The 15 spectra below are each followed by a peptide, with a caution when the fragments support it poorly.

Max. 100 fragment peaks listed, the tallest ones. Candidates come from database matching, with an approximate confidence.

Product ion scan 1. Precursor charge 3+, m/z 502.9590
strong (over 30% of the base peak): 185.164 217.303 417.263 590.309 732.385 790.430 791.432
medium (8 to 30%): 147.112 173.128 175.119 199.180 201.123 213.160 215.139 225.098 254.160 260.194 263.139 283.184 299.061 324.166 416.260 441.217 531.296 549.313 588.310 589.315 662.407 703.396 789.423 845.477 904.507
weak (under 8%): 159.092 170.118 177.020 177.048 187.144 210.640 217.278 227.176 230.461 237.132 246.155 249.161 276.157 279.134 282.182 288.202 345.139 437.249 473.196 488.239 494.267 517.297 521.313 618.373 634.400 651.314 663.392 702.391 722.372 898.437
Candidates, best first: unidentified
Measured neutral mass: 1505.855 Da

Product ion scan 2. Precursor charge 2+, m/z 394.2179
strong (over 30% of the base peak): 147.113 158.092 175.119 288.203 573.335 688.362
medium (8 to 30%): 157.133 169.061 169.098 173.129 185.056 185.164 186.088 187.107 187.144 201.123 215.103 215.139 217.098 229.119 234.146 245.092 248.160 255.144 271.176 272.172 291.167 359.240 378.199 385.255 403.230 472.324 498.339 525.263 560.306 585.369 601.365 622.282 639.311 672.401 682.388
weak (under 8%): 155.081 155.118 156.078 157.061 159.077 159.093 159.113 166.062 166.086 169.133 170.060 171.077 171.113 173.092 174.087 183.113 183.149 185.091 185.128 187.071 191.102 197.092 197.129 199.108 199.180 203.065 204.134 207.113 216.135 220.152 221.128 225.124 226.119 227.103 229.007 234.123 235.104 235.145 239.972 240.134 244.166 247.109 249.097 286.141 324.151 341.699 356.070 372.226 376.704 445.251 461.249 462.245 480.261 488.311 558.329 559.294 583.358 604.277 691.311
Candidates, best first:
1. VDAVDLR [very likely]
Molecular formula: C33H58N10O12
Mass error: -2.9 ppm
Source protein: Zinc finger FYVE domain-containing protein 16 (ZFYVE16, Q7Z3T8)
Organism: Homo sapiens
Measured neutral mass: 786.421 Da
Order not shown by the fragments: none
Annotated peaks: 175.119 is y1 +R, 288.203 is y2 +L, 403.230 is y3 +D, 573.335 is y5 +AV, 688.362 is y6 +D, 215.103 is b2 +VD, 286.141 is b3 +A, 158.092 is y1-NH3, 271.176 is y2-NH3, 197.092 is b2-H2O, 187.107 is a2

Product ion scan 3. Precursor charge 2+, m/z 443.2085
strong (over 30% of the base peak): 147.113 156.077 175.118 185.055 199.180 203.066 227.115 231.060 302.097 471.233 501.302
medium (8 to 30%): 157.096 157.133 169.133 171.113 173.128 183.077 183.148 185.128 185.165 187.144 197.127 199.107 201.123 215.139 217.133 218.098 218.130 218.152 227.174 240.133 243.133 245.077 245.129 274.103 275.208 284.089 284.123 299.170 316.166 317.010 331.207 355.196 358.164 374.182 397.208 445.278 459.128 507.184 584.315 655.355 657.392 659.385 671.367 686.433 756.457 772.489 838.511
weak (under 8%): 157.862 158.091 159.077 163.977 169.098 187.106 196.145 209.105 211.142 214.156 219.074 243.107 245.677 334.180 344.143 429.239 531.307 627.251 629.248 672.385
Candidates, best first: unknown
Measured neutral mass: 884.402 Da

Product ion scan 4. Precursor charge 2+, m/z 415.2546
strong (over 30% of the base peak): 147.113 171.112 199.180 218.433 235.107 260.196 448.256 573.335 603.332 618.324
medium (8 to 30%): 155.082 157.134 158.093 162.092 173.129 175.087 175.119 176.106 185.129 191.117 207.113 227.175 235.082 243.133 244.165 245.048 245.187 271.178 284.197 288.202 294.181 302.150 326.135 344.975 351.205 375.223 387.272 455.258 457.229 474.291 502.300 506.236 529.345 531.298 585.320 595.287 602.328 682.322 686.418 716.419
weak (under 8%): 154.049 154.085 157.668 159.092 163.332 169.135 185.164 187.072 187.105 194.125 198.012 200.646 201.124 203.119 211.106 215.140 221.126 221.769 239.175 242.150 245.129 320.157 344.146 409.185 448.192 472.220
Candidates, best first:
1. LLEVDLK [toss-up]
2. ILEVDLK [long shot]
Measured neutral mass: 828.495 Da
Annotated peaks (first sequence): 147.113 is y1 +K, 260.196 is y2 +L, 375.223 is y3 +D, 474.291 is y4 +V, 603.332 is y5 +E, 716.419 is y6 +L, 227.175 is b2 +LL, 585.320 is y5-H2O, 199.180 is a2, 326.135 is internal EVD-H2O, 344.146 is internal EVD, 457.229 is internal LEVD

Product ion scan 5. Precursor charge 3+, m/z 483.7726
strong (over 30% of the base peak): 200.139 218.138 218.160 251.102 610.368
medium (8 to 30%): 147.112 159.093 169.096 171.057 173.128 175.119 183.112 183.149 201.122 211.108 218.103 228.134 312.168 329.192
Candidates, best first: unknown
Measured neutral mass: 1448.296 Da

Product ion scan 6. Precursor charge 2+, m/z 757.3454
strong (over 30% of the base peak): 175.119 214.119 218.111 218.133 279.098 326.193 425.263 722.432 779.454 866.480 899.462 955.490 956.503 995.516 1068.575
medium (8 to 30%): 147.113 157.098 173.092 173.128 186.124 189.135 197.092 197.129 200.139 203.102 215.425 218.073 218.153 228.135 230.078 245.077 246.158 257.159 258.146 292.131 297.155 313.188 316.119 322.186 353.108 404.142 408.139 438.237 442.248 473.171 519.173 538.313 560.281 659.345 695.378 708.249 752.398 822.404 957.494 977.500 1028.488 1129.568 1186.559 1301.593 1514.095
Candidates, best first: none found
Measured neutral mass: 1512.676 Da

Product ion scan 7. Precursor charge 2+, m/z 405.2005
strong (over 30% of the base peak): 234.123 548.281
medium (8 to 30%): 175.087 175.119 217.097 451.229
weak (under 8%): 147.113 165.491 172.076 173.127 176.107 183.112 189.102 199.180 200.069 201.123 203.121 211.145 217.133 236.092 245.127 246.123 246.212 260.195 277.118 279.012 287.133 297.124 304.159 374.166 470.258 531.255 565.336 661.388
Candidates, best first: no peptide assigned
Measured neutral mass: 808.386 Da

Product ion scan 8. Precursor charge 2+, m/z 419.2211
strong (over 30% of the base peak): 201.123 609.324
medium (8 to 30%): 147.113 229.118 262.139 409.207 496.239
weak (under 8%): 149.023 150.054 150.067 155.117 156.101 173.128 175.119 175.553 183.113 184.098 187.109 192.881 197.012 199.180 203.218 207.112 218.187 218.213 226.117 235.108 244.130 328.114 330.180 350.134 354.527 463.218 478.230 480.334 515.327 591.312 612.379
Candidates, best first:
1. DILSFDK [very likely]
Molecular formula: C38H60N8O13
Mass error: -0.4 ppm
Source protein: Scaffold attachment factor B2 (SAFB2, Q14151)
Organism: Homo sapiens
Measured neutral mass: 836.428 Da
Order not shown by the fragments: D1-I2
Annotated peaks: 147.113 is y1 +K, 262.139 is y2 +D, 409.207 is y3 +F, 496.239 is y4 +S, 609.324 is y5 +L, 229.118 is b2 +DI, 244.130 is y2-H2O, 478.230 is y4-H2O, 591.312 is y5-H2O, 201.123 is a2, 207.112 is internal SF-CO, 235.108 is internal SF, 350.134 is internal SFD, 463.218 is internal LSFD

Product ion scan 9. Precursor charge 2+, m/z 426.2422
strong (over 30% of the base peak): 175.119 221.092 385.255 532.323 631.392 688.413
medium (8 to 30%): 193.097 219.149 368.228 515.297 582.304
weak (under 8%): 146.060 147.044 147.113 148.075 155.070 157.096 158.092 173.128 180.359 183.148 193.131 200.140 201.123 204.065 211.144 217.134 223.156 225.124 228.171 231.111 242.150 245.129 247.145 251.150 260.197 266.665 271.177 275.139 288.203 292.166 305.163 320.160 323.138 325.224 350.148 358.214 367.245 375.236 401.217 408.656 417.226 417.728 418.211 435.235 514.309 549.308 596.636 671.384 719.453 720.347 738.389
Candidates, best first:
1. YGVFPLR [very likely]
Molecular formula: C42H62N10O9
Mass error: -0.3 ppm
Measured neutral mass: 850.470 Da
Order not shown by the fragments: none
Annotated peaks: 175.119 is y1 +R, 288.203 is y2 +L, 385.255 is y3 +P, 532.323 is y4 +F, 266.665 is y4^2, 631.392 is y5 +V, 688.413 is y6 +G, 221.092 is b2 +YG, 320.160 is b3 +V, 158.092 is y1-NH3, 271.177 is y2-NH3, 367.245 is y3-H2O, 368.228 is y3-NH3, 514.309 is y4-H2O, 515.297 is y4-NH3, 671.384 is y6-NH3, 193.097 is a2, 292.166 is a3, 417.728 is parent-NH3^2, 157.096 is internal GV, 183.148 is internal PL-CO, 211.144 is internal PL, 217.134 is internal FP-CO, 219.149 is internal VF-CO, 245.129 is internal FP, 247.145 is internal VF, 358.214 is internal FPL, 401.217 is internal GVFP

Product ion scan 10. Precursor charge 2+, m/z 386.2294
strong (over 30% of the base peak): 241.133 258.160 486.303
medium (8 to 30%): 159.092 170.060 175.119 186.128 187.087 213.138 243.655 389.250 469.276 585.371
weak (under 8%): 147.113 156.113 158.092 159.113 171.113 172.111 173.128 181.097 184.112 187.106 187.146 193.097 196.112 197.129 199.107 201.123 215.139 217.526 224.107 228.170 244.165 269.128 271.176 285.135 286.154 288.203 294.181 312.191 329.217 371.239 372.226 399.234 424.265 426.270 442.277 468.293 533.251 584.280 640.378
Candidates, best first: not identified
Measured neutral mass: 770.444 Da

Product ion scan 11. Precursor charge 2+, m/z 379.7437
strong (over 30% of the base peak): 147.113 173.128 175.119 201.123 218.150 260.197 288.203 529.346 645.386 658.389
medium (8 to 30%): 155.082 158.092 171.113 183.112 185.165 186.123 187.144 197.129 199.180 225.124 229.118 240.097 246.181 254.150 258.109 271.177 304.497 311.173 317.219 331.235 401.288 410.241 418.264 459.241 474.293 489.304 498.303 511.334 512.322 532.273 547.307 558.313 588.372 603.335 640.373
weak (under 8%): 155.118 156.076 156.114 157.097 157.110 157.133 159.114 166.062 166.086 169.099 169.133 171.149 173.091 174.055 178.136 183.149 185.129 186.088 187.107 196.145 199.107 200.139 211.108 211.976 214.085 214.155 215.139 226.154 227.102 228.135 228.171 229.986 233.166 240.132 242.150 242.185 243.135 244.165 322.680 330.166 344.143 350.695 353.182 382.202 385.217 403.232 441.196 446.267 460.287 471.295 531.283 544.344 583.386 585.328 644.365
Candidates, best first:
1. LGVATVAK [very likely]
Molecular formula: C34H63N9O10
Mass error: +4.0 ppm
Source protein: Paxillin (PXN, P49023)
Organism: Homo sapiens
Measured neutral mass: 757.473 Da
Order not shown by the fragments: none
Annotated peaks: 147.113 is y1 +K, 218.150 is y2 +A, 317.219 is y3 +V, 418.264 is y4 +T, 489.304 is y5 +A, 588.372 is y6 +V, 645.386 is y7 +G, 171.113 is b2 +LG, 200.139 is y2-H2O, 201.123 is y2-NH3, 471.295 is y5-H2O, 242.185 is a3, 228.135 is internal GVA

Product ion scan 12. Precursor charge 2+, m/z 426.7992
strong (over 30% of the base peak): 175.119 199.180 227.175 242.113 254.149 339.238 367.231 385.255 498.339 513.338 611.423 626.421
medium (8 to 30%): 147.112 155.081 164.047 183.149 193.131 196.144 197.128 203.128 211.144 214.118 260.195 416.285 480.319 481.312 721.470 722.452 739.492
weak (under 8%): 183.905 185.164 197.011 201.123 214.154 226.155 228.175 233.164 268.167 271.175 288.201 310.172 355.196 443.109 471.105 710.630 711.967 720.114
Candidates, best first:
1. LLLPGVIK [very likely]
Molecular formula: C42H77N9O9
Mass error: -0.7 ppm
Source protein: DNA ligase 3 (LIG3, P49916)
Organism: Homo sapiens
Measured neutral mass: 851.584 Da
Order not shown by the fragments: G5-V6
Annotated peaks: 147.112 is y1 +K, 260.195 is y2 +I, 416.285 is y4 +GV, 513.338 is y5 +P, 626.421 is y6 +L, 227.175 is b2 +LL, 199.180 is a2, 254.149 is internal PGV, 268.167 is internal LPG, 367.231 is internal LPGV

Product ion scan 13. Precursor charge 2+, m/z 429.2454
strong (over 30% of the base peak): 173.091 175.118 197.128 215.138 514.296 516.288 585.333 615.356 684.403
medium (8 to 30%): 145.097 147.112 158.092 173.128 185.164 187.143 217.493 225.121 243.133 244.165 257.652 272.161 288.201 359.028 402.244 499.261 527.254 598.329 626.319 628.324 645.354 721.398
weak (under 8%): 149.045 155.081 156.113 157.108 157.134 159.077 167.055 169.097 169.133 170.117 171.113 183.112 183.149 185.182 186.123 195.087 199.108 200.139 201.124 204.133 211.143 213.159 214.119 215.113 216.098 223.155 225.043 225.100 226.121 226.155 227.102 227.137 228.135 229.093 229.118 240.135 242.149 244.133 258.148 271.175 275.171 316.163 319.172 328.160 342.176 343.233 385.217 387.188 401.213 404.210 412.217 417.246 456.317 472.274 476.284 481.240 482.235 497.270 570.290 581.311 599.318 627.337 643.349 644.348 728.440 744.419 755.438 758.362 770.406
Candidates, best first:
1. EIVNNIR [very likely]
Molecular formula: C36H64N12O12
Mass error: -0.5 ppm
Measured neutral mass: 856.476 Da
Order not shown by the fragments: none
Annotated peaks: 175.118 is y1 +R, 288.201 is y2 +I, 402.244 is y3 +N, 516.288 is y4 +N, 615.356 is y5 +V, 728.440 is y6 +I, 243.133 is b2 +EI, 570.290 is b5 +VNN, 157.108 is y1-H2O, 158.092 is y1-NH3, 271.175 is y2-NH3, 385.217 is y3-NH3, 499.261 is y4-NH3, 598.329 is y5-NH3, 225.121 is b2-H2O, 215.138 is a2, 185.164 is internal IV-CO, 186.123 is internal VN-CO, 200.139 is internal NI-CO, 213.159 is internal IV, 214.119 is internal VN, 228.135 is internal NI, 229.093 is internal NN, 328.160 is internal VNN, 342.176 is internal NNI

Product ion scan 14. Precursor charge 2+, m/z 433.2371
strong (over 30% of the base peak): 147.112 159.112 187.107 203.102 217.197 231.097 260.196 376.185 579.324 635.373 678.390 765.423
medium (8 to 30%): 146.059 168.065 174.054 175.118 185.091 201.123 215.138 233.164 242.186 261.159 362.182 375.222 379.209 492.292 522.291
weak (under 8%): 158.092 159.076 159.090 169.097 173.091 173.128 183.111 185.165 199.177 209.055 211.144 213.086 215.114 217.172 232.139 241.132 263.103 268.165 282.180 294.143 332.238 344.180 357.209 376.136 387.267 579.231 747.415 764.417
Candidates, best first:
1. TELFDLK [very likely]
Molecular formula: C40H64N8O13
Mass error: +0.4 ppm
Source protein: Homeobox protein cut-like 1 (CUX1, P39880)
Organism: Homo sapiens
Measured neutral mass: 864.460 Da
Order not shown by the fragments: none
Annotated peaks: 147.112 is y1 +K, 260.196 is y2 +L, 375.222 is y3 +D, 522.291 is y4 +F, 635.373 is y5 +L, 764.417 is y6 +E, 231.097 is b2 +TE, 344.180 is b3 +L, 242.186 is y2-H2O, 357.209 is y3-H2O, 213.086 is b2-H2O, 203.102 is a2, 376.185 is internal LFD

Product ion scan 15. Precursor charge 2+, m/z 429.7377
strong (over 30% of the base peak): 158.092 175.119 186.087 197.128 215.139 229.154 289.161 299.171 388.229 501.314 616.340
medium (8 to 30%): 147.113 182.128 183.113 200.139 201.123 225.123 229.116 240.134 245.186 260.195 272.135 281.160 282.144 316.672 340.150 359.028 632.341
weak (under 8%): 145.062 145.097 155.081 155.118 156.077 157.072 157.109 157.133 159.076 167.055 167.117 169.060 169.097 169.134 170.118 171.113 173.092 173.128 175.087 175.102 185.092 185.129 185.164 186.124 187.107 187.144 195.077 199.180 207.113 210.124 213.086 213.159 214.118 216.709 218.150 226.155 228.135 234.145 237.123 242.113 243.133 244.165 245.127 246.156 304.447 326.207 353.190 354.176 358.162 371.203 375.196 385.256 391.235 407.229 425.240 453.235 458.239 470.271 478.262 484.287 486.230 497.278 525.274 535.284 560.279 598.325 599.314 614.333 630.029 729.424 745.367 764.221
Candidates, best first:
1. EIDLVNR [very likely]
Molecular formula: C36H63N11O13
Mass error: +0.2 ppm
Measured neutral mass: 857.461 Da
Order not shown by the fragments: none
Annotated peaks: 175.119 is y1 +R, 289.161 is y2 +N, 388.229 is y3 +V, 501.314 is y4 +L, 616.340 is y5 +D, 729.424 is y6 +I, 243.133 is b2 +EI, 358.162 is b3 +D, 157.109 is y1-H2O, 158.092 is y1-NH3, 272.135 is y2-NH3, 371.203 is y3-NH3, 484.287 is y4-NH3, 598.325 is y5-H2O, 599.314 is y5-NH3, 225.123 is b2-H2O, 340.150 is b3-H2O, 453.235 is b4-H2O, 215.139 is a2, 185.164 is internal LV-CO, 186.124 is internal VN-CO, 213.159 is internal LV, 214.118 is internal VN

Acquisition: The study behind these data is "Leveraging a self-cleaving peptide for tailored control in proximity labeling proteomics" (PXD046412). Organism: Homo sapiens. Protease: trypsin. What were the spectra measured on? Q Exactive HF. Where isotope peaks gave a fragment's charge, it was converted to its singly charged m/z.